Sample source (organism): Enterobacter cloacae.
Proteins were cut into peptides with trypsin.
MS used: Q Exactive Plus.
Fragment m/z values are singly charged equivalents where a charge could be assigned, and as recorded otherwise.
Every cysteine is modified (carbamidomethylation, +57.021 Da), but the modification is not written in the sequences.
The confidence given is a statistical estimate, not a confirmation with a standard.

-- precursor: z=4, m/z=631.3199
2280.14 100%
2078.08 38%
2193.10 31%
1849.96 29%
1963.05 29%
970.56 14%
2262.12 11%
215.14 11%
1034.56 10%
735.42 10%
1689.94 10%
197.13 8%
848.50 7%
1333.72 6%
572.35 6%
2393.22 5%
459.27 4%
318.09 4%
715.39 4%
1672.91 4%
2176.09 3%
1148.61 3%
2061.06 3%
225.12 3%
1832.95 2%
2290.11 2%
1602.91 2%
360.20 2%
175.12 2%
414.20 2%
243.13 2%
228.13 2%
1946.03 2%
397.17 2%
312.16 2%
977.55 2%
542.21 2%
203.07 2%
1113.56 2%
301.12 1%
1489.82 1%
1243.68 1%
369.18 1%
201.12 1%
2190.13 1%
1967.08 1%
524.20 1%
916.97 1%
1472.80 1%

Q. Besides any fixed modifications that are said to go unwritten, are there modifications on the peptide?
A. Nope.

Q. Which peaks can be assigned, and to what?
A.
ion	m/z
y1+ +R	175.12
y6+	715.39
y8+ +VR	970.56
y11+ +PHE	1333.72
y12+ +R	1489.82
y13+ +L	1602.91
y14+ +S	1689.94
y15+ +C	1849.96
y16+ +L	1963.05
y17+ +D	2078.08
y18+ +D	2193.10
y19+ +S	2280.14
y20+ +L	2393.22
b2+ +EL	243.13
y12-NH3+	1472.80
y14-NH3+	1672.91
y15-NH3+	1832.95
y15-NH3++	916.97
y16-NH3+	1946.03
y17-NH3+	2061.06
y18-NH3+	2176.09
y19-H2O+	2262.12
b2-H2O+	225.12
b3-H2O+	312.16
b5-H2O+	542.21
a2+	215.14
int. PV	197.13
int. LS	201.12
int. SD	203.07
int. SDD	318.09

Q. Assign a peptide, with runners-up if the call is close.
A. ELSDDLCSLRPHEVRPVLACR
Confidence: 0.99